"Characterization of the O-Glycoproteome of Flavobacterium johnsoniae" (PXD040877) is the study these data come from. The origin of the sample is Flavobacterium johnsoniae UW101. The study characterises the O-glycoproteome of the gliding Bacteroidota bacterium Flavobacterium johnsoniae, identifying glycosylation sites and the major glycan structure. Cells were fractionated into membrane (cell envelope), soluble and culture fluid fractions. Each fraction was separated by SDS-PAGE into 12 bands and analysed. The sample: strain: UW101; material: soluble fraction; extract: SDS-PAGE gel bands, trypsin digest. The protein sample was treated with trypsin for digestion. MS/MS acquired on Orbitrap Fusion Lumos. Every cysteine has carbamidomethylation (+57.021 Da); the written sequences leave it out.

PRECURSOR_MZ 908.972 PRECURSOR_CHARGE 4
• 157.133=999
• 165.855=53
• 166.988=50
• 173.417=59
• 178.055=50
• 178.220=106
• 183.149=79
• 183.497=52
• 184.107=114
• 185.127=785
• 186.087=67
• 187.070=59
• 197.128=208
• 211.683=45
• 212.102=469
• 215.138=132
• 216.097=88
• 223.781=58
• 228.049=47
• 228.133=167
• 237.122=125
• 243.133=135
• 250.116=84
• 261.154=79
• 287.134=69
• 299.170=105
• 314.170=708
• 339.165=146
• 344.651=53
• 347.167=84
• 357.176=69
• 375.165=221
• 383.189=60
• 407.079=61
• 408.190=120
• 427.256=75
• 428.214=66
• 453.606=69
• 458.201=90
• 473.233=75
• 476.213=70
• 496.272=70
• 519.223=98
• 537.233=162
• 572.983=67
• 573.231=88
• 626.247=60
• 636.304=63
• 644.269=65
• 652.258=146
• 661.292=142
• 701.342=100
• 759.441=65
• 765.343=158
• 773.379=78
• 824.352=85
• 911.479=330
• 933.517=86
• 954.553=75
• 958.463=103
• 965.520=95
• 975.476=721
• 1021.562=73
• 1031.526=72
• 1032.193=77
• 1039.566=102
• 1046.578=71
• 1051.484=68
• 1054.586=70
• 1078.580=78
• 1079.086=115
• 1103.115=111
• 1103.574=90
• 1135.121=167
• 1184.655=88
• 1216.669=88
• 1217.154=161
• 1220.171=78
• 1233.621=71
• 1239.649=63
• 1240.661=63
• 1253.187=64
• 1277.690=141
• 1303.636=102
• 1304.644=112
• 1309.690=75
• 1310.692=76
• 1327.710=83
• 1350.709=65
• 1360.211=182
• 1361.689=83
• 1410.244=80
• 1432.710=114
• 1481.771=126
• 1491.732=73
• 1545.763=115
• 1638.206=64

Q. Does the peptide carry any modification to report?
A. Yes, namely oxidation on M30.

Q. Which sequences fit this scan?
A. AIEINPNYTNAYLNLAALKLEAEKPIIDEM[Oxidation]NK
Estimated probability: 99%

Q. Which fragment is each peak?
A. y2+ +NK = 261.154 | y3+ +M[Oxidation] = 408.190 | y4+ +E = 537.233 | y5+ +D = 652.258 | y6+ +I = 765.343 | y8+ +PI = 975.476 | y9+ +K = 1103.574 | y11+ +AE = 1303.636 | y12+ +E = 1432.710 | y13+ +L = 1545.763 | y18++ = 1021.562 | y19++ +N = 1078.580 | y20++ +L = 1135.121 | y21++ +Y = 1216.669 | y27+++ = 1031.526 | b2+ +AI = 185.127 | b3+ +E = 314.170 | b4+ +I = 427.256 | y4-CH4SO+ = 473.233 | y4-H2O+ = 519.223 | y6-CH4SO+ = 701.342 | y8-CH4SO+ = 911.479 | y8-NH3+ = 958.463 | y11-CH4SO+ = 1239.649 | y13-CH4SO+ = 1481.771 | y19-CH4SO++ = 1046.578 | y21-CH4SO++ = 1184.655 | y24-H2O++ = 1350.709 | a2+ = 157.133 | int NP-CO = 184.107 | int NA = 186.087 | int NP = 212.102 | int IE-CO = 215.138 | int TN = 216.097 | int IN = 228.133 | int IE = 243.133 | int TNA = 287.134 | int NLA = 299.170 | int EIN-H2O = 339.165 | int EIN = 357.176 | int PNY = 375.165 | int PNYT = 476.213 | int PNYTNA = 661.292 | y19++ isotope = 1079.086 | y11-CH4SO+ isotope = 1240.661 | y11+ isotope = 1304.644